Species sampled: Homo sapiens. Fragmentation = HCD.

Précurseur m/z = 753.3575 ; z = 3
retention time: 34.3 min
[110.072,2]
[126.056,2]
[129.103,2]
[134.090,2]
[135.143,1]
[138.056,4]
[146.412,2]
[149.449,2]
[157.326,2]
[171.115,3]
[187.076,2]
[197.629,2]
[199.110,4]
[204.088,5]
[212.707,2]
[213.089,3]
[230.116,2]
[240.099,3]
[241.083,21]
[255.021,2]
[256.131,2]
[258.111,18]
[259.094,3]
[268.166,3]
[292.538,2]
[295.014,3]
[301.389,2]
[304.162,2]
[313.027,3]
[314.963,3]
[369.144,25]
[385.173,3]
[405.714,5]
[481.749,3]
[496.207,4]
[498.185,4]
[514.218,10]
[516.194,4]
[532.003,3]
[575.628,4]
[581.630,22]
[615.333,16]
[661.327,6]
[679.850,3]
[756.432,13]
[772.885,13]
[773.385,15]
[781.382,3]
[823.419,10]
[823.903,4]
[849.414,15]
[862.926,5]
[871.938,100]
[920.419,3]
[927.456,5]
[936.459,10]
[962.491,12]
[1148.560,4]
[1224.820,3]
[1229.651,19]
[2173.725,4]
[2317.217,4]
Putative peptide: EEQEPTGEEPAVLGGDKESTR 0.90
Modifications: none
Calculated mass: 2257.0346 Da
Matched intensity: 71%
Protein: DNA oxidative demethylase ALKBH2 (ALKBH2, Q6NS38)
Protein positions: 18-38
Species: Homo sapiens
Order not shown by the fragments: G7-E8, P10-V12, G14-R21
Fragment annotation: 171.115 is internal-AV, 199.110 is internal-PT, 230.116 is internal-EQ-CO, 240.099 is internal-EQ-H2O, 241.083 is b2-H2O, 256.131 is internal-PTG, 258.111 is internal-EQ, 259.094 is b2, 268.166 is internal-PAV, 369.144 is b3-H2O, 385.173 is internal-EPTG, 481.749 is y9(2+), 498.185 is b4-H2O, 514.218 is internal-PTGEE, 516.194 is b4, 615.333 is y12(2+), 679.850 is y13(2+), 772.885 is y15(2+), 773.385 is y15(2+) M+1, 823.419 is y16(2+), 849.414 is y8, 862.926 is y17-H2O(2+), 871.938 is y17(2+), 927.456 is y18-H2O(2+), 936.459 is y18(2+), 962.491 is y9, 1229.651 is y12